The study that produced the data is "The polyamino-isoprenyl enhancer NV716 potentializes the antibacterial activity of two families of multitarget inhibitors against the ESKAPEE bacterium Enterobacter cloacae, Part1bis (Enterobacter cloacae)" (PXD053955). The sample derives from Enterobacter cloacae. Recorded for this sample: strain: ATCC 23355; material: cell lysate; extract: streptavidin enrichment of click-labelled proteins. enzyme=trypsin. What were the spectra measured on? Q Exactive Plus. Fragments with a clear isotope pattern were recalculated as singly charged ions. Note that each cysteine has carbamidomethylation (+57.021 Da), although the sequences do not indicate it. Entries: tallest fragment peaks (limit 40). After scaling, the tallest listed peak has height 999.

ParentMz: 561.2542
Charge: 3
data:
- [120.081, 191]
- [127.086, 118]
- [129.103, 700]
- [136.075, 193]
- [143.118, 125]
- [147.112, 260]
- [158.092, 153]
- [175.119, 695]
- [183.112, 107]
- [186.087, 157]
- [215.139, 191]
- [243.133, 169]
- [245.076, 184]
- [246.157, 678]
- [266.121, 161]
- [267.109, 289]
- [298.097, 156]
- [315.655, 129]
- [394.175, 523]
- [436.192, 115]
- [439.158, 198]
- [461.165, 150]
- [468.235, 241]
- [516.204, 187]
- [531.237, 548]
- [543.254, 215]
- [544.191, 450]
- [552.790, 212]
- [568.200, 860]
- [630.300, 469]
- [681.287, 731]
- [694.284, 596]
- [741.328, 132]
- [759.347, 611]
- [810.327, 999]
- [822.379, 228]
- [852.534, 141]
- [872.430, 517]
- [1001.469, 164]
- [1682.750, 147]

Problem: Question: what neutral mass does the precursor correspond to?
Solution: Neutral mass: 1680.741 Da; formula: (m/z − 1.00728) × 3.

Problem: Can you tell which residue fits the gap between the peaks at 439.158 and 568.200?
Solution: Difference 129.042, in line with glutamate (E) (residue mass 129.043).

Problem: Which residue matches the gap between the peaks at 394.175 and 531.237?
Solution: The match is histidine (H): gap 137.062, residue mass 137.059.

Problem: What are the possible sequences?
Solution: HEGDELELEVHCSK
Estimated probability: 99%
Could also be: nothing close

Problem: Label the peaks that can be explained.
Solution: {"y1": 147.11, "y3": 394.18, "y4": 531.24, "y4++": 266.12, "y5": 630.30, "y5++": 315.66, "y6": 759.35, "y7": 872.43, "y8": 1001.47, "b2": 267.11, "b4": 439.16, "b5": 568.20, "b6": 681.29, "b7": 810.33, "y1-H2O": 129.10, "y6-H2O": 741.33, "internal-EL-CO": 215.14, "internal-EL": 243.13, "internal-DE": 245.08, "internal-HC": 298.10}

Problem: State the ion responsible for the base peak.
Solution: That's b7 at m/z 810.327, in other words the first 7 residues (HEGDELE), charge 1+.

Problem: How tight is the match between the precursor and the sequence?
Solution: The mass error is -0.3 ppm, as the calculated m/z is 561.2544.